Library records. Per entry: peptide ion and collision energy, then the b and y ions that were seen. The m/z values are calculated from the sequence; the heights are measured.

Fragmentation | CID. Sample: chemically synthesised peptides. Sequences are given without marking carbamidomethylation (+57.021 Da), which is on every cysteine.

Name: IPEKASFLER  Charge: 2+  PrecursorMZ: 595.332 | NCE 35
175.119 ... 10 (y1+) | 211.144 ... 10 (b2+) | 340.187 ... 20 (b3+) | 417.246 ... 20 (y3+) | 425.743 ... 70 (y7++)
468.282 ... 40 (b4+) | 490.264 ... 30 (y8++) | 508.277 ... 10 (b9++) | 539.319 ... 999 (b5+) | 564.314 ... 60 (y4+)
651.346 ... 110 (y5+) | 722.383 ... 190 (y6+) | 850.478 ... 120 (y7+) | 979.521 ... 90 (y8+) | 1015.546 ... 30 (b9+)
1076.573 ... 30 (y9+)

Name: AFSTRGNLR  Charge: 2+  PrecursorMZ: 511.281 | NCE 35
175.119 ... 454 (y1+) | 219.113 ... 333 (b2+) | 282.150 ... 30 (b5++) | 288.203 ... 151 (y2+) | 306.145 ... 91 (b3+)
308.188 ... 61 (y5++) | 358.712 ... 212 (y6++) | 367.683 ... 30 (b7++) | 402.246 ... 333 (y3+) | 407.193 ... 61 (b4+)
424.225 ... 151 (b8++) | 459.267 ... 939 (y4+) | 475.762 ... 151 (y8++) | 563.294 ... 303 (b5+) | 620.315 ... 61 (b6+)
734.358 ... 303 (b7+) | 803.448 ... 91 (y7+) | 847.442 ... 999 (b8+)

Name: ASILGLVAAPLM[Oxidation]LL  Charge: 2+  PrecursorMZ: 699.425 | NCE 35
245.186 ... 30 (y2+) | 385.245 ... 20 (b4+) | 392.221 ... 10 (y3+) | 442.266 ... 20 (b5+) | 555.350 ... 549 (b6+)
602.358 ... 639 (y5+) | 654.419 ... 230 (b7+) | 673.395 ... 280 (y6+) | 725.456 ... 140 (b8+) | 744.432 ... 260 (y7+)
796.493 ... 370 (b9+) | 843.501 ... 999 (y8+) | 956.585 ... 20 (y9+) | 1006.630 ... 20 (b11+) | 1013.606 ... 70 (y10+)
1126.690 ... 10 (y11+) | 1153.665 ... 120 (b12+) | 1266.749 ... 30 (b13+)

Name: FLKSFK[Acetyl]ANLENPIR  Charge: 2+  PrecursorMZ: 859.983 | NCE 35
261.160 ... 10 (b2+) | 385.256 ... 170 (y3+) | 389.255 ... 50 (b3+) | 428.238 ... 20 (y7++) | 476.287 ... 100 (b4+)
499.299 ... 300 (y4+) | 548.809 ... 20 (y9++) | 623.355 ... 80 (b5+) | 628.341 ... 210 (y5+) | 716.385 ... 20 (b12++)
729.907 ... 999 (y12++) | 741.425 ... 170 (y6+) | 772.927 ... 10 (b13++) | 786.449 ... 110 (y13++) | 793.461 ... 260 (b6+)
855.468 ... 30 (y7+) | 864.498 ... 10 (b7+) | 926.505 ... 549 (y8+) | 978.541 ... 60 (b8+) | 1091.625 ... 90 (b9+)
1096.611 ... 400 (y9+) | 1220.667 ... 190 (b10+) | 1243.679 ... 410 (y10+) | 1330.711 ... 939 (y11+) | 1334.710 ... 190 (b11+)
1431.763 ... 30 (b12+) | 1458.806 ... 60 (y12+) | 1544.847 ... 120 (b13+)

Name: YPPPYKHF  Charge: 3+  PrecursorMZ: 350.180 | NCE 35
166.086 ... 70 (y1+) | 216.124 ... 10 (y3++) | 261.123 ... 60 (b2+) | 303.145 ... 50 (y2+) | 394.708 ... 460 (y6++)
442.227 ... 80 (b7++) | 443.235 ... 999 (y7++) | 691.356 ... 20 (y5+)